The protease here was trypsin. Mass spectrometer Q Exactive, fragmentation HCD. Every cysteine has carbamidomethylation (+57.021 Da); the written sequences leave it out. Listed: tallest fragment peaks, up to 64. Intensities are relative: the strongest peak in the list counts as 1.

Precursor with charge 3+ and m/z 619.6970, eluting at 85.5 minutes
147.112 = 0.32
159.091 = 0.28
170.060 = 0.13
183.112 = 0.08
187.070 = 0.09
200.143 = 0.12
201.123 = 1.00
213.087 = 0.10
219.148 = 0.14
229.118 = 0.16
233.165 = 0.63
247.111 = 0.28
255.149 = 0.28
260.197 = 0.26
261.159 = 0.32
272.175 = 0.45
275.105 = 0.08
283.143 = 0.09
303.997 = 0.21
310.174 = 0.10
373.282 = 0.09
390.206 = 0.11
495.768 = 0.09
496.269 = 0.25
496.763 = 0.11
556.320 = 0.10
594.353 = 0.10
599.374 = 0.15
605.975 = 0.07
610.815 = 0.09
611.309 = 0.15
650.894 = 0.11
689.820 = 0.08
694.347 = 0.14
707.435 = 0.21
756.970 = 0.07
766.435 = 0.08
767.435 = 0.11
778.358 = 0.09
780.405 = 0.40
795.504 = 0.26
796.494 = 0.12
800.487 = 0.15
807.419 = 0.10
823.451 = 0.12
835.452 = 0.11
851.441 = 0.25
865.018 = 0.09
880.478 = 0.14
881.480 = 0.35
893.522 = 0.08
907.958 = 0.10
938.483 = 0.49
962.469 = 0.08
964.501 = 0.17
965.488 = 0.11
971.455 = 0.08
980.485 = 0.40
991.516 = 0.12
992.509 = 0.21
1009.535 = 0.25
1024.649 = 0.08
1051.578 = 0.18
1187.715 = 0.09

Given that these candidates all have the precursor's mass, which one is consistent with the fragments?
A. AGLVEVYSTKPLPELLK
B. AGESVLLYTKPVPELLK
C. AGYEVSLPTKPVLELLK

Answer: B (AGESVLLYTKPVPELLK). b and y ions that find a matching peak: 6 for A, 14 for B and 5 for C.

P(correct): 99%
Fragment ions:
  147.112 y1+
  260.197 y2+
  373.282 y3+
  594.353 y10++
  599.374 y5+
  650.894 y11++
  707.435 y12++
  756.970 y13++
  795.504 y7+
  800.487 y14++
  865.018 y15++
  893.522 y16++
  1024.649 y9+
  1187.715 y10+